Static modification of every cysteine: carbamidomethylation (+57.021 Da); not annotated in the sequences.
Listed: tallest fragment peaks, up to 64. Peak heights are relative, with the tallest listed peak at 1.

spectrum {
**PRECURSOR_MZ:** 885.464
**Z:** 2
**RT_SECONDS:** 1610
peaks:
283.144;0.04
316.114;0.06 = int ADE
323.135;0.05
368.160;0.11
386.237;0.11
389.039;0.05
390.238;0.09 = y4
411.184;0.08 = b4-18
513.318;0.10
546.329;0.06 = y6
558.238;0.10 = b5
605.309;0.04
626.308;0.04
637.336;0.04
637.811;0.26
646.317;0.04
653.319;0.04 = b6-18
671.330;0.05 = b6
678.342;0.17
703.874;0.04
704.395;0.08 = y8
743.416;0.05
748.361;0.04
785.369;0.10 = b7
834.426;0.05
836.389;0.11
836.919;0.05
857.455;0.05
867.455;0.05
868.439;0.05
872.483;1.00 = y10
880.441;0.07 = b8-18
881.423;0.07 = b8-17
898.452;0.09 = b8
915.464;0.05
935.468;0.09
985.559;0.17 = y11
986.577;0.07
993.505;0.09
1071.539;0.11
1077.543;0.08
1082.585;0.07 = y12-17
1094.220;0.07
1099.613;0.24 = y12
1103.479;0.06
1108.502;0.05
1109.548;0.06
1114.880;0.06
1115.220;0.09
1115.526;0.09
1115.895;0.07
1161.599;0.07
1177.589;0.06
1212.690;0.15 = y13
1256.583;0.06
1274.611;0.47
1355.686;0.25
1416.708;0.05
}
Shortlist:
1) EIADELNLPASAGVATAK | 90%
Calculated monoisotopic mass: 1768.9207 Da
Source protein: DNA polymerase IV (dinB, Q1D9A8)
Protein positions: 132-149
Stretches of unproven order: E1-E5, P9-A10, S11-A12, G13-V14, A15-K18

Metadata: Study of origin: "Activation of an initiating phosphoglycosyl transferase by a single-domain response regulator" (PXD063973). The sample comes from Myxococcus xanthus DK 1622. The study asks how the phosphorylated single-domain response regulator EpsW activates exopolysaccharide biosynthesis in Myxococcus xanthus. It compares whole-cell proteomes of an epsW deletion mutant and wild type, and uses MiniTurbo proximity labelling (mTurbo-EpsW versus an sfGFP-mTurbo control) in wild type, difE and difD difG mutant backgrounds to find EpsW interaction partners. Recorded for this sample: strain: DK1622 background; material: cells. Digestion enzyme: trypsin. Fragmentation: HCD; instrument: Orbitrap Exploris 480.